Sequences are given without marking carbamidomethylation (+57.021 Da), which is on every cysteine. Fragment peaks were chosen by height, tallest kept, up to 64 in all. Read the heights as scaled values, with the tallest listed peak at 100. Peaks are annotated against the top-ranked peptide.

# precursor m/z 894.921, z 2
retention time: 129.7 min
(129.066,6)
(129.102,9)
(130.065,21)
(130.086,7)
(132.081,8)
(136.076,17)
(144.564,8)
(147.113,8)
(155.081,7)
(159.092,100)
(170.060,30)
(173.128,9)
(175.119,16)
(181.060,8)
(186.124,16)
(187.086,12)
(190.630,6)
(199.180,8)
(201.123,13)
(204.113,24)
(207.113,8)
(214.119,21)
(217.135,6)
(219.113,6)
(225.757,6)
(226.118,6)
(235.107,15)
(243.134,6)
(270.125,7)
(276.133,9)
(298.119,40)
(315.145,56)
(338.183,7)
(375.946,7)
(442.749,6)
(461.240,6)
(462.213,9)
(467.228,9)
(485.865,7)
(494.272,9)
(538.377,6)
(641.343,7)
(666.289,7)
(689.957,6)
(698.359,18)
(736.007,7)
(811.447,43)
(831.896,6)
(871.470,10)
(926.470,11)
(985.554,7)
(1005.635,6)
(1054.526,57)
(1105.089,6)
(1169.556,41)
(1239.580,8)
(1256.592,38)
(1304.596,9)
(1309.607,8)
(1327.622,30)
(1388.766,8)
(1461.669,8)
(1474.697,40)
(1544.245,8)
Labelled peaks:
175.119  y1 +R
338.183  y2 +Y
494.272  y4 +GV
641.343  y5 +F
698.359  y6 +G
811.447  y7 +I
926.470  y8 +D
1054.526  y10 +GA
1169.556  y11 +D
1256.592  y12 +S
1327.622  y13 +A
1474.697  y14 +F
315.145  b2 +WQ
462.213  b3 +F
1309.607  y13-H2O
298.119  b2-NH3
129.066  int(GA)
219.113  int(FA)
276.133  int(QF)
467.228  int(FGVY)
136.076  imm(Y)
159.092  imm(W)
Best hit: WQFASDGADIGFGVYR, 99%
PTMs: none
Elemental formula: C83H113N21O24
Monoisotopic mass: 1787.8267 Da
Protein match: SEC14-like protein 2 (sec14l7, A0A8C4DZT9)
Protein positions: 306-321
Protein's organism: Dicentrarchus labrax
Order taken from the database: W1-Q2, G7-A8, G13-V14

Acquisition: Biological source: Dicentrarchus labrax. Experimental condition: material: liver; time: 85 days of feeding. Protein digestion was performed with trypsin. Tandem mass spectra were obtained on Q Exactive.